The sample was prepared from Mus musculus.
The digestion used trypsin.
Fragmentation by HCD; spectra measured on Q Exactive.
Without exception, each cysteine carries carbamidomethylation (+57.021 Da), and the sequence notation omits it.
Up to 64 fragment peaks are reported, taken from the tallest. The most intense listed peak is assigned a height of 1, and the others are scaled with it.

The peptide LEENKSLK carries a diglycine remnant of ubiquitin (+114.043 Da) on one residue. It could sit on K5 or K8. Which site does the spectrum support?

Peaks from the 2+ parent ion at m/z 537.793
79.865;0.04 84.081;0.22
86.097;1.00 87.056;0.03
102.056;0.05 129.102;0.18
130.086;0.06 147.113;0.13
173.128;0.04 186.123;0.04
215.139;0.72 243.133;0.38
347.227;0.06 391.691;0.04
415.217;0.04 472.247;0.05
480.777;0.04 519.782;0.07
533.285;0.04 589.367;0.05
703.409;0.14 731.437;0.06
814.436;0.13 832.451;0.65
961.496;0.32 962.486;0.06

Site = K5; peptide = LEENK(gg)SLK. Supporting ion data: y1+ at 147.113 and y3+ at 347.227. Fit: K5, not K8.

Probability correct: 99%
Peak assignments: K-NH3 immonium 84.081 | L/I immonium 86.097 | N immonium 87.056 | E immonium 102.056 | y1-H2O+ 129.102 | y1-NH3+ 130.086 | y1+ 147.113 | a2+ 215.139 | b2+ 243.133 | y3+ 347.227 | y7-H2O++ 472.247 | y4+ 589.367 | y5+ 703.409 | y6-H2O+ 814.436 | y6+ 832.451 | y7+ 961.496